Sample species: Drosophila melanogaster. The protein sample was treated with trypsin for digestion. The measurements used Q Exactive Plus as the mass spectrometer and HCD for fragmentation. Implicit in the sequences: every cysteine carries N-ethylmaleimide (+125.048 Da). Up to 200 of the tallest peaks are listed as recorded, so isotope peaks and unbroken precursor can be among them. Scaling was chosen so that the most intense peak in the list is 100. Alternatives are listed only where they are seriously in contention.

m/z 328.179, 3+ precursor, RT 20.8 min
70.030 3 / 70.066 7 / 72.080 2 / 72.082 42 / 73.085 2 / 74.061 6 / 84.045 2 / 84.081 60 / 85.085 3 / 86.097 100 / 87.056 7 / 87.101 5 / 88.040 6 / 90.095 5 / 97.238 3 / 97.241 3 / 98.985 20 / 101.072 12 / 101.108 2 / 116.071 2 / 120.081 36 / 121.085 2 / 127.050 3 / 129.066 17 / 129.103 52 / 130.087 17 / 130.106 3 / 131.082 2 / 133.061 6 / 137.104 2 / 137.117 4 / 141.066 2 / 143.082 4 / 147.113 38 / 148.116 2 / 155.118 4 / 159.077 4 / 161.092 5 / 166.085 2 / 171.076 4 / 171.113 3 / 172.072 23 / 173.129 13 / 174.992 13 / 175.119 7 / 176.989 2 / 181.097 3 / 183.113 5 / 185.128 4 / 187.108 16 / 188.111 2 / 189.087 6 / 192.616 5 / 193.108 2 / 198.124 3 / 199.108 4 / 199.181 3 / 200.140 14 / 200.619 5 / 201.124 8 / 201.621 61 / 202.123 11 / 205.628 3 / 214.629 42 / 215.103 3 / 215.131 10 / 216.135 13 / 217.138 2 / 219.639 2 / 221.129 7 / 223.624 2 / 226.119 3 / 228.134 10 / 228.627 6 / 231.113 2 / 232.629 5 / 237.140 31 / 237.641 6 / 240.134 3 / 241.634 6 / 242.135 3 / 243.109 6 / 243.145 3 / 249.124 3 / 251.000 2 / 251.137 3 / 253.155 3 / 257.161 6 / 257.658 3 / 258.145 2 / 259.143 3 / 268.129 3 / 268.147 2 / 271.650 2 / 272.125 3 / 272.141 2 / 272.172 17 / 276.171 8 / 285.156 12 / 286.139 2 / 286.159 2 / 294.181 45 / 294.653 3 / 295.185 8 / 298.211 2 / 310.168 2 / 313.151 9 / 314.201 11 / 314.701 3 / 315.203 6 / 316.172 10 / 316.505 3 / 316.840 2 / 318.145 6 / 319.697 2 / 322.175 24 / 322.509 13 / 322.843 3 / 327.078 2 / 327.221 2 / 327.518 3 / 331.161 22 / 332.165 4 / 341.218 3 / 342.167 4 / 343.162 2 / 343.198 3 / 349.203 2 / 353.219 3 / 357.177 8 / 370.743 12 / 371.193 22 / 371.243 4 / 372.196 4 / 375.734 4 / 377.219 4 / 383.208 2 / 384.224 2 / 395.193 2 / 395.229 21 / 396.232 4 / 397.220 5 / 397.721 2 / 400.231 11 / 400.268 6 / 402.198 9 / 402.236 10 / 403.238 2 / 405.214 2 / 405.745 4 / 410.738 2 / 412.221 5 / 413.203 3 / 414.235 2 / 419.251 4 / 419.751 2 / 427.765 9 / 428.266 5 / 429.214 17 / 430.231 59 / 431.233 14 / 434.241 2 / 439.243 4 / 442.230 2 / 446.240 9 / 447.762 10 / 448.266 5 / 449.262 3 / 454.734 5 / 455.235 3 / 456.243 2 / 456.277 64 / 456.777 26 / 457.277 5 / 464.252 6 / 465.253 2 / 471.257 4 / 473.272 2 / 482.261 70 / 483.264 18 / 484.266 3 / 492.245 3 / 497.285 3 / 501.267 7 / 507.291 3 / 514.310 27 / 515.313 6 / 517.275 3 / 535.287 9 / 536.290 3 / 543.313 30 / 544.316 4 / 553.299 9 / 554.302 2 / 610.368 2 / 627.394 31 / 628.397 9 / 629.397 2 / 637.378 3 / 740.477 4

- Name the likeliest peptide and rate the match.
  SKDVASTFK - confident, 99%

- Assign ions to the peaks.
  72.082 V immonium
73.085 V immonium iso1
74.061 y1++
84.081 K-NH3 immonium
85.085 K-NH3 immonium iso1
88.040 D immonium
101.108 K immonium
120.081 F immonium
121.085 F immonium iso1
129.103 y1-H2O
130.087 y1-NH3
130.106 y1-H2O iso1
147.113 y1
148.116 y1 iso1
166.085 b3++
198.124 b2-H2O
199.108 b2-NH3
216.135 b2
217.138 b2 iso1
232.629 y4-H2O++
240.134 internal-VAS-H2O
241.634 y4++
242.135 y4++ iso1
251.137 b5++
258.145 internal-VAS
268.147 y5-H2O++
276.171 y2-H2O
286.139 b6-NH3++
294.181 y2
294.653 b6++
295.185 y2 iso1
313.151 b3-H2O
322.175 p-H2O+++
322.509 p-H2O+++ iso1
322.843 p-H2O+++ iso2
331.161 b3
332.165 b3 iso1
343.198 internal-KDV
377.219 y3-H2O
395.229 y3
396.232 y3 iso1
402.236 a4
403.238 a4 iso1
412.221 b4-H2O
413.203 b4-NH3
414.235 internal-KDVA
430.231 b4
431.233 b4 iso1
439.243 y8-H2O++
464.252 y4-H2O
465.253 y4-H2O iso1
473.272 a5
482.261 y4
483.264 y4 iso1
484.266 y4 iso2
501.267 b5
535.287 y5-H2O
536.290 y5-H2O iso1
553.299 y5
554.302 y5 iso1
Probably mixed in: AGNILNKPR/3 at m/z 328.20, with b2 129.066, y1 175.119, b3 243.109, y2 272.172, y3 400.268, y4 514.310, y5 627.394, y6 740.477